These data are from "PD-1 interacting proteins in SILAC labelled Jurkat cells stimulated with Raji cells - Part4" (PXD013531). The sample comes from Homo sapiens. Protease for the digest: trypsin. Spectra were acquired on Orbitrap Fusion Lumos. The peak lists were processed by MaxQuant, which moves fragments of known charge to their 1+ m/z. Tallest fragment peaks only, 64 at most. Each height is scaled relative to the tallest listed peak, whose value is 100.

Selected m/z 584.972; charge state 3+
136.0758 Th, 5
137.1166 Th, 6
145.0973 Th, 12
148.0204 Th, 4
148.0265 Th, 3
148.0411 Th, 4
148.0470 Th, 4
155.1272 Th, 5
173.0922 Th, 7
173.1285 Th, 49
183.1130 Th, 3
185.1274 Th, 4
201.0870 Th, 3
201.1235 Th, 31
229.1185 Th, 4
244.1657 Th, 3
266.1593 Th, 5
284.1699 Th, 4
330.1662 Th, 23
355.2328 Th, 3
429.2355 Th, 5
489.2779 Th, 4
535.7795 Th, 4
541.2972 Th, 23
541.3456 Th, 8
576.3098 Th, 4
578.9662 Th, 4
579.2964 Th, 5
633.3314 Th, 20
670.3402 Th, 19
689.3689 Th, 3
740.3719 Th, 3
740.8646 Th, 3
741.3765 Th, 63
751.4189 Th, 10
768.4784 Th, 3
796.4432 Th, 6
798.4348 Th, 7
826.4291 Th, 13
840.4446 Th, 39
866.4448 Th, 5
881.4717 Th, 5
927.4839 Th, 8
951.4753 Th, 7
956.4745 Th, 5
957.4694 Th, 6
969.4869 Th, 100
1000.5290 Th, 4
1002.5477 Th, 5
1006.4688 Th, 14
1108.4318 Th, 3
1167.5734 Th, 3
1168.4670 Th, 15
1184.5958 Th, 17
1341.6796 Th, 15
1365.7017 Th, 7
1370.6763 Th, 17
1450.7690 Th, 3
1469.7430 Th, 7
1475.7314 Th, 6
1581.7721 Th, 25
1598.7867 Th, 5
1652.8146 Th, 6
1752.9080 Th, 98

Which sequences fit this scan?
R[Label:13C(6)15N(4)]K[Label:13C(6)15N(2)]EQEHMINWVEK[Label:13C(6)15N(2)] 99%

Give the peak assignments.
{"155.13": "y1+", "284.17": "y2+", "796.44": "y6+", "927.48": "y7+", "689.37": "b5+", "826.43": "b6+", "957.47": "b7+", "535.78": "b8++", "1184.60": "b9+", "1370.68": "b10+", "1469.74": "b11+", "1598.79": "b12+", "137.12": "y1-H2O+", "266.16": "y2-H2O+", "1167.57": "b9-NH3+", "1581.77": "b12-NH3+", "798.43": "a6+", "578.97": "parent-H2O+++", "579.30": "parent-NH3+++", "1752.91": "parent+"}

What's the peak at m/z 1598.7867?
m/z 1598.7867, ion b12+, the first 12 residues (RKEQEHMINWVE), charge 1+.

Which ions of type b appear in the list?
b5, b6, b7, b8, b9, b10, b11 and b12.

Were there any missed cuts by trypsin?
No missed cleavages.

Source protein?
ATP synthase peripheral stalk subunit b, mitochondrial (ATP5PB, P24539), residues 209 to 221.